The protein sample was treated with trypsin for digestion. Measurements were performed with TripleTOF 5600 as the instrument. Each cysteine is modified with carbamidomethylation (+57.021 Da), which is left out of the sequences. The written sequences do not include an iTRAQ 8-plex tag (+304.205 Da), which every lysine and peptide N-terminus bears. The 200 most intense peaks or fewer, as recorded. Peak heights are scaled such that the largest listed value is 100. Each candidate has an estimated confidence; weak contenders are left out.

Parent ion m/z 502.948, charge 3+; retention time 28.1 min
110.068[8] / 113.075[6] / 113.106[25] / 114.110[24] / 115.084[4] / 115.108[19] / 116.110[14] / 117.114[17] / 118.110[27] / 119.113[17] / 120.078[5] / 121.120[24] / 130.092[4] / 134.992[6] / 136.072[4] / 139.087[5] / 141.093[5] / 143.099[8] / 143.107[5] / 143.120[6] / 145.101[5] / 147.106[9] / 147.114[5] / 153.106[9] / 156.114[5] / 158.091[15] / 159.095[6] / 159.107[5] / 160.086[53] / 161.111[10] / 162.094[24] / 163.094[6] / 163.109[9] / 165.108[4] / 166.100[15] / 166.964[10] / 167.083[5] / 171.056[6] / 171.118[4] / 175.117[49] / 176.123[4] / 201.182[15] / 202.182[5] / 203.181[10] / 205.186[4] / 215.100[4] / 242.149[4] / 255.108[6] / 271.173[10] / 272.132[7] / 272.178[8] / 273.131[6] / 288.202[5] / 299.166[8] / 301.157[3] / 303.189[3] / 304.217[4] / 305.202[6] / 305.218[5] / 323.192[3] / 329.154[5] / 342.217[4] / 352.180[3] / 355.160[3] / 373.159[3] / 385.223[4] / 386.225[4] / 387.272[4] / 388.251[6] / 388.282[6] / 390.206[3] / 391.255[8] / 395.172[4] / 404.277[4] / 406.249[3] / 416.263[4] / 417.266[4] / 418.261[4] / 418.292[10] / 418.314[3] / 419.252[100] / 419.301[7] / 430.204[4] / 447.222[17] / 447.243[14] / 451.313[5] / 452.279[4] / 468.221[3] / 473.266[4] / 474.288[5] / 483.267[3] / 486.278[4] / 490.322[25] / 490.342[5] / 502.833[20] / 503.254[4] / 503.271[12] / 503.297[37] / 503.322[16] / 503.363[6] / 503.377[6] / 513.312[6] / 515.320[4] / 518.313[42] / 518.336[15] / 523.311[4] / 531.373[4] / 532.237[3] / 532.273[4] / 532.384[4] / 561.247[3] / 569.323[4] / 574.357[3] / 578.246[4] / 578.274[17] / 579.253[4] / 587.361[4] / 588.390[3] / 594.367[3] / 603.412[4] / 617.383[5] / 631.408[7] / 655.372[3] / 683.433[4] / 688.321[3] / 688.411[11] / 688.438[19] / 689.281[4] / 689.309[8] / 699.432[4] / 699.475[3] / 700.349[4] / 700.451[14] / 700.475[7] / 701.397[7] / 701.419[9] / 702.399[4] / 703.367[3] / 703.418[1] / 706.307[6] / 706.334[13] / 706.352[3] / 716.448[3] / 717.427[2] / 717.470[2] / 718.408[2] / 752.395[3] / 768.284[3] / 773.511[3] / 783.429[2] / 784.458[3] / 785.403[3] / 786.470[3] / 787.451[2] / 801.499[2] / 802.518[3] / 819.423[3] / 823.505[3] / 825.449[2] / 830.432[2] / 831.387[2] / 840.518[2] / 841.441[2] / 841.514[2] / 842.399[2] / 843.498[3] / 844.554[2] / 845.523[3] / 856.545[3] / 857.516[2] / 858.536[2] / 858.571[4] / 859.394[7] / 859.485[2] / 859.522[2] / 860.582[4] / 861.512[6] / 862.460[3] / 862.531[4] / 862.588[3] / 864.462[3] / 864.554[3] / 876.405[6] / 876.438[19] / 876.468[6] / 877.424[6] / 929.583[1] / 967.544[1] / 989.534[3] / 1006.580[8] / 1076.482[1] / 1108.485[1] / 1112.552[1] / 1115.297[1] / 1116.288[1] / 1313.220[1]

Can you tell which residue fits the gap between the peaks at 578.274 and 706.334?
Subtraction gives 128.060, which matches the residue mass of glutamine (Q) (128.059).

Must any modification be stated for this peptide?
No reportable modification.

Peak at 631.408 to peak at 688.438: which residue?
The match is glycine (G): gap 57.030, residue mass 57.021.

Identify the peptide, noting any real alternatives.
NVIGLQMGTNR
Chance of being right: 99%

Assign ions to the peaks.
reporter ion	113.106
reporter ion	114.110
reporter ion	115.108
reporter ion	116.110
reporter ion	117.114
reporter ion	118.110
reporter ion	119.113
reporter ion	121.120
y1-NH3	158.091
y1	175.117
y2-NH3	272.132
y3	390.206
a1	391.255
b1	419.252
y4-NH3	430.204
a2	490.322
y5-NH3	561.247
y5	578.274
a3	603.412
b3	631.408
y6-H2O	688.321
b4	688.438
y6-NH3	689.309
y6	706.334
y7	819.423
y8-NH3	859.394
y8	876.438
b6	929.583
y9	989.534